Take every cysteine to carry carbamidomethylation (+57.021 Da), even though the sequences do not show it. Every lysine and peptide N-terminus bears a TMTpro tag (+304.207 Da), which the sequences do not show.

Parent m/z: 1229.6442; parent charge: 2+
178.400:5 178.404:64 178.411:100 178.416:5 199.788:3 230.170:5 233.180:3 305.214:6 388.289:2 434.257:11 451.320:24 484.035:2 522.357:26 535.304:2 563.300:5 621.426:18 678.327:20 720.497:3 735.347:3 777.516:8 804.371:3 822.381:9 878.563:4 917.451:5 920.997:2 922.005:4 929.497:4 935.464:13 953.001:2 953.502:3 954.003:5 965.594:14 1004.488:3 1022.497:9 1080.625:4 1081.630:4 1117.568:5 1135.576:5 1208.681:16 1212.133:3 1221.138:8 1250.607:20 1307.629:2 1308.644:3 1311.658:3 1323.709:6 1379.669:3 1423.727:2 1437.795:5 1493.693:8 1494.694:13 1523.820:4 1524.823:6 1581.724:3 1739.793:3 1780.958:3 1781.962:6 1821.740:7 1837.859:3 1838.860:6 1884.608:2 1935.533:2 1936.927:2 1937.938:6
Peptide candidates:
1. EEDGSLSLDGADSTGVVAK | very high
Explained intensity: 54%
Bonds covered: 18 of 18
Protein: Transcription intermediary factor 1-beta (TRIM28, Q13263)
Taxon: Homo sapiens
Measured neutral mass: 2457.274 Da
Order taken from the database: none
Matched peaks: 522.357 -> y2+; 451.320 -> y1+; 678.327 -> b3+; 1250.607 -> b9+; 621.426 -> y3+; 1208.681 -> y10+; 965.594 -> y7+; 1494.694 -> b12+ iso1; 935.464 -> b6+; 434.257 -> b1+; 1022.497 -> b7+; 822.381 -> b5+; 1221.138 -> prec-NH3++; 777.516 -> y5+; 1493.693 -> b12+; 305.214 -> tag ion; 1524.823 -> y13+ iso1; 1323.709 -> y11+; 1781.962 -> y16+ iso1; 563.300 -> b2+; 917.451 -> b6-H2O+; 1117.568 -> b8-H2O+; 1135.576 -> b8+; 878.563 -> y6+; 1081.630 -> y8+ iso1; 1080.625 -> y8+; 1523.820 -> y13+; 1780.958 -> y16+; 804.371 -> b5-H2O+; 735.347 -> b4+; 1308.644 -> b10+ iso1; 720.497 -> y4+; 1004.488 -> b7-H2O+; 1837.859 -> b16+; 535.304 -> a2+; 1307.629 -> b10+; 1936.927 -> b17+

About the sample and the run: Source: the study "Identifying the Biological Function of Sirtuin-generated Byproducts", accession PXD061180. The analysed material came from Homo sapiens. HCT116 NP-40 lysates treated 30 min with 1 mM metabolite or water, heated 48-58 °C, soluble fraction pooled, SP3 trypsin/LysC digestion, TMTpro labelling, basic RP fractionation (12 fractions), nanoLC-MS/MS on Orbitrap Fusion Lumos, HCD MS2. The sample: strain: HCT116; material: cell lysate; extract: soluble fraction after 48-58 °C heat gradient; multiplexed treatments: water control, O-acetyl-ADP-ribose, ADP-ribose, nicotinamide, NAD, AMP (1 mM each). The peptides come from proteins digested with trypsin. Data were collected with HCD fragmentation on Orbitrap Fusion Lumos.